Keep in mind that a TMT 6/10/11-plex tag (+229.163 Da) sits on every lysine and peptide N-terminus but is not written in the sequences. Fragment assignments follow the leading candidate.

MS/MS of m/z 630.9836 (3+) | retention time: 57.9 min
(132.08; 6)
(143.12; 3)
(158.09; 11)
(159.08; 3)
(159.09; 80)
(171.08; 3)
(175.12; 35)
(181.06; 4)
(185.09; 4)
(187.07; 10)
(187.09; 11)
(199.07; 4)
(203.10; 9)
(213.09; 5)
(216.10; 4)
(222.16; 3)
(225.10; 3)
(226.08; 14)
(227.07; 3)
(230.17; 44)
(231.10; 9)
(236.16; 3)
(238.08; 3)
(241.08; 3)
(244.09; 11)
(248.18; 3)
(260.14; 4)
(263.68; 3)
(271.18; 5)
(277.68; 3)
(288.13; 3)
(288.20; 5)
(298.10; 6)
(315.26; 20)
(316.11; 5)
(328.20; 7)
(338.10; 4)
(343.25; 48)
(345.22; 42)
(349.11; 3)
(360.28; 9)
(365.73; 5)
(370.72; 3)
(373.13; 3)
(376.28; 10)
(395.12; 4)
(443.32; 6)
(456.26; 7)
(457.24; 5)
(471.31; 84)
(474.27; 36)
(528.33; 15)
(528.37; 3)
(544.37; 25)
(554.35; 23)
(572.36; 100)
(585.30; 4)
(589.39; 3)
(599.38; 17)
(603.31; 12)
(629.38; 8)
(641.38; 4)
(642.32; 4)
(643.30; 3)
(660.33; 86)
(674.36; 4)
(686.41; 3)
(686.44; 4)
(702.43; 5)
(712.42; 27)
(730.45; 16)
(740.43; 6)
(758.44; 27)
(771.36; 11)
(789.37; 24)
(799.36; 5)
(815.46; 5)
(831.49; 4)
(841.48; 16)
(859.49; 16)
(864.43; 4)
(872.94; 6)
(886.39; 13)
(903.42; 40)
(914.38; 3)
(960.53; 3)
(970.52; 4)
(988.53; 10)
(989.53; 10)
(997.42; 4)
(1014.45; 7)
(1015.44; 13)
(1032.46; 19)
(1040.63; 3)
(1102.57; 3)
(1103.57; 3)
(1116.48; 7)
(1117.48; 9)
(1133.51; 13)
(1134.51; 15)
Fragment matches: 175.12 (y1 +R), 288.20 (y2 +L), 345.22 (y3 +G), 474.27 (y4 +E), 603.31 (y5 +E), 660.33 (y6 +G), 789.37 (y7 +E), 903.42 (y8 +N), 1032.46 (y9 +E), 1133.51 (y10 +T), 343.25 (b1 +I), 471.31 (b2 +Q), 572.36 (b3 +T), 758.44 (b4 +W), 859.49 (b5 +T), 988.53 (b6 +E), 1102.57 (b7 +N), 158.09 (y1-NH3), 271.18 (y2-NH3), 328.20 (y3-NH3), 456.26 (y4-H2O), 457.24 (y4-NH3), 585.30 (y5-H2O), 642.32 (y6-H2O), 643.30 (y6-NH3), 771.36 (y7-H2O), 886.39 (y8-NH3), 1014.45 (y9-H2O), 1015.44 (y9-NH3), 1116.48 (y10-NH3), 554.35 (b3-H2O), 740.43 (b4-H2O), 841.48 (b5-H2O), 970.52 (b6-H2O), 315.26 (a1), 443.32 (a2), 544.37 (a3), 730.45 (a4), 831.49 (a5), 960.53 (a6), 159.08 (int(EG-CO)), 187.07 (int(EG)), 203.10 (int(TE-CO)), 213.09 (int(TE-H2O)), 216.10 (int(EN-CO)), 226.08 (int(EN-H2O)), 231.10 (int(TE)), 244.09 (int(EN)), 260.14 (int(TW-CO)), 288.13 (int(TW)), 298.10 (int(EGE-H2O)), 316.11 (int(EGE)), 373.13 (int(ENE)), 159.09 (Imm-W), 230.17 (whole tag), 989.53 (b6 iso1), 1103.57 (b7 iso1), 1117.48 (y10-NH3 iso1), 1134.51 (y10 iso1)
Peptide candidates:
  IQTWTENEGEEGLR - 99%
Theoretical neutral mass: 1889.9322 Da
Bond coverage: 13 of 13
Stretches of unproven order: none

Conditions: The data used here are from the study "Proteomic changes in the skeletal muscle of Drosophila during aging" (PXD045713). Organism(s): Drosophila melanogaster. Conditions of this sample: run type: fraction series; strain: w1118; material: thorax (skeletal muscle), male; mixed conditions: age 1 week and 8 weeks; fraction: 10. Proteins were proteolysed with trypsin. Instrument: Orbitrap Fusion (fragmentation by HCD).